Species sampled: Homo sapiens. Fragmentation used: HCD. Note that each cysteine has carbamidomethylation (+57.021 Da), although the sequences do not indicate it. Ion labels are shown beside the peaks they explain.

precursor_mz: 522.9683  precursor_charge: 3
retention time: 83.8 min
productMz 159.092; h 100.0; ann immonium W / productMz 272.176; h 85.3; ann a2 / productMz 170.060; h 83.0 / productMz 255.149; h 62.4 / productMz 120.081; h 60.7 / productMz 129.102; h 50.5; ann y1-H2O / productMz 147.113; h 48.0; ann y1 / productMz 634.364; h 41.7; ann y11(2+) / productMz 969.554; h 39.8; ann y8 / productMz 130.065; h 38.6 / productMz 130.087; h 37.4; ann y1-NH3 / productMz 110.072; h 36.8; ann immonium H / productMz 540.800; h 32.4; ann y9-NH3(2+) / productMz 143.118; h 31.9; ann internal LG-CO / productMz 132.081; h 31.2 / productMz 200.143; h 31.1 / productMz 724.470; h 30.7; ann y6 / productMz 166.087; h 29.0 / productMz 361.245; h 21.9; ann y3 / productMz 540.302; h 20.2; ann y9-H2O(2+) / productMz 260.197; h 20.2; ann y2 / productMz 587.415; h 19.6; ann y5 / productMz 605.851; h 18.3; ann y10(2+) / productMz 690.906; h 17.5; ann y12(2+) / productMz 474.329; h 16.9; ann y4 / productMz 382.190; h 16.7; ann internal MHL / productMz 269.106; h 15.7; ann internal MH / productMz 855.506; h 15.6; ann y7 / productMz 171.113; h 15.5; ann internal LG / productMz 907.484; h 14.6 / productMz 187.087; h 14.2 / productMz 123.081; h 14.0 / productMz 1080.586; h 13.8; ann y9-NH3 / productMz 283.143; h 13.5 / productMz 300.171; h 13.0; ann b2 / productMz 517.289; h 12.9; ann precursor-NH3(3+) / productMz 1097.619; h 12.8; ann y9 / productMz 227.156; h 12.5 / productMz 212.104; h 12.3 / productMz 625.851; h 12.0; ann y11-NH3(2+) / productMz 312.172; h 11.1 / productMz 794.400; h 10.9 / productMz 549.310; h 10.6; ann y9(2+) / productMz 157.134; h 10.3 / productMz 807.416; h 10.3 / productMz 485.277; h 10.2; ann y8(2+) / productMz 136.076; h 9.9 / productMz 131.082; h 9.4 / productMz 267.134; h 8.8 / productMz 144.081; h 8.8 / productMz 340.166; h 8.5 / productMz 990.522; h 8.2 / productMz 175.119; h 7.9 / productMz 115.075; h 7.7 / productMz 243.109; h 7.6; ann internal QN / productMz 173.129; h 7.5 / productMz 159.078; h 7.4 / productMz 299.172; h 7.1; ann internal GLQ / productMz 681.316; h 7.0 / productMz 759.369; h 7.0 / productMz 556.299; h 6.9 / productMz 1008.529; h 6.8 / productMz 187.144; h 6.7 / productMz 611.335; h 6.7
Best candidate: WLGLQNMHLLTLK, confident
Mods: none
Elemental formula: C73H119N19O17S
Explained intensity: 59%
Cleavages seen: 12 of 12
From protein: Microfibril-associated glycoprotein 4 (MFAP4, P55083)
Residues: 111-123
Organism: Homo sapiens
Neutral mass: 1565.883 Da